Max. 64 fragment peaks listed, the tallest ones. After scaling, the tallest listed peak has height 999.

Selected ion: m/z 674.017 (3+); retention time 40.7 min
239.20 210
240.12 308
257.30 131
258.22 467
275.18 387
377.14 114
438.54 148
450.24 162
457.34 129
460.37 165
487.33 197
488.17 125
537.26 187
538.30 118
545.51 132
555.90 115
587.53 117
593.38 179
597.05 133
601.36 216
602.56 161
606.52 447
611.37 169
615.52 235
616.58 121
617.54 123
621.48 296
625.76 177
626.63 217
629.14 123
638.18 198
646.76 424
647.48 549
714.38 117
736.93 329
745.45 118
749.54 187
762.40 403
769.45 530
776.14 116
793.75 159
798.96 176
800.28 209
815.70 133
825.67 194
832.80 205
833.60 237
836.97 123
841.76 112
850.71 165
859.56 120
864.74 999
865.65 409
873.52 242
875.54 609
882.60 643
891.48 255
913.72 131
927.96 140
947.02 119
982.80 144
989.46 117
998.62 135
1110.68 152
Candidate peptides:
1) QKNLC[+57.0215]TWTILM[+15.9949]KPDQK [confident, 99%]
Explained intensity: 36% | Measured neutral mass: 2019.029 Da
Fragment assignments: 239.20 [b2-18] | 257.30 [b2 or y2-18] | 258.22 [y2-17] | 275.18 [y2] | 438.54 [y7^2] | 487.33 [y4] | 545.51 [y9^2] | 615.52 [y5] | 616.58 [y5+i] | 745.45 [b6] | 762.40 [y6] | 825.67 [y13^2] | 864.74 [b14-18^2] | 873.52 [b14^2 or y14-18^2] | 875.54 [y7] | 882.60 [y14^2]

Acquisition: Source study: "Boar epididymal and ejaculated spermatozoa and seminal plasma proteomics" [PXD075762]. Organism(s): Sus scrofa domesticus. Sample conditions: strain: Pietrain; material: ejaculated spermatozoa; health: mature fertile; fraction: gel band 17; extract: SDS extraction, SDS-PAGE in-gel tryptic digest. Protein cleavage by trypsin. MS2 spectra: CID, acquired on LTQ Orbitrap Velos. MS2 resolution: low (0.5 m/z tolerance).